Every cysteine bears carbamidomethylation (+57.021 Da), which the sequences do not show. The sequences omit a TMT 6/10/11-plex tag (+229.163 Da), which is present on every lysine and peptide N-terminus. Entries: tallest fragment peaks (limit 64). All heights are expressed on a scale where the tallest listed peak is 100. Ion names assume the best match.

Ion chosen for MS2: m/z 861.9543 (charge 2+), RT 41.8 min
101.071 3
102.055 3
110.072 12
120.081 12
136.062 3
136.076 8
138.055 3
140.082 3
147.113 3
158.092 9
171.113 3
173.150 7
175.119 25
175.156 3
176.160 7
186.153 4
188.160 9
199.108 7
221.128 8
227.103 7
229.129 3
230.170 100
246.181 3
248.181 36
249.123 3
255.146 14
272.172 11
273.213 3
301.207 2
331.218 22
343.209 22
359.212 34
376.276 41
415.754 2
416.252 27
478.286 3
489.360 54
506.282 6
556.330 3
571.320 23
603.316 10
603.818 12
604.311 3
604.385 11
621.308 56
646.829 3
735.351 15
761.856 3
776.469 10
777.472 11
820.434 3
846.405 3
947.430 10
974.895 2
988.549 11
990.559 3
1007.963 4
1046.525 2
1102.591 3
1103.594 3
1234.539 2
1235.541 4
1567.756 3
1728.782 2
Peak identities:
y1: 376.276
y2: 489.360
y3: 604.385
y5: 776.469
y7: 988.549
y8: 1102.591
b1: 359.212
b2: 506.282
b3: 621.308
b4: 735.351
b6: 947.430
b9: 1234.539
a1: 331.218
a2: 478.286
imm E: 102.055
imm F: 120.081
whole tag: 230.170
y8 isotope: 1103.594
b9 isotope: 1235.541
What it could be:
- EFDNPDTADLK	firm
Mods: only the fixed ones; Elemental formula: C70[13C]8H121N15[15N]2O26; Explained intensity: 54%; Bond coverage: 8 of 10; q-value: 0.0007; Species: Mus musculus; Observed mass: 1721.894 Da; Order not fixed by the main ion series: P5-D6, T7-A8

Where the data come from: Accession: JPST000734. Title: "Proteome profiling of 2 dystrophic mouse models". organism=Mus musculus. Sample conditions: strain: C57BL/6 background; material: tibialis anterior muscle; health: mixed: healthy and Duchenne muscular dystrophy models; multiplexed genotypes: wild type, mdx, mdx52 (3 mice each); fraction: IEF fraction 07. Proteolytic enzyme: trypsin. MS/MS on Q Exactive, fragmentation by HCD.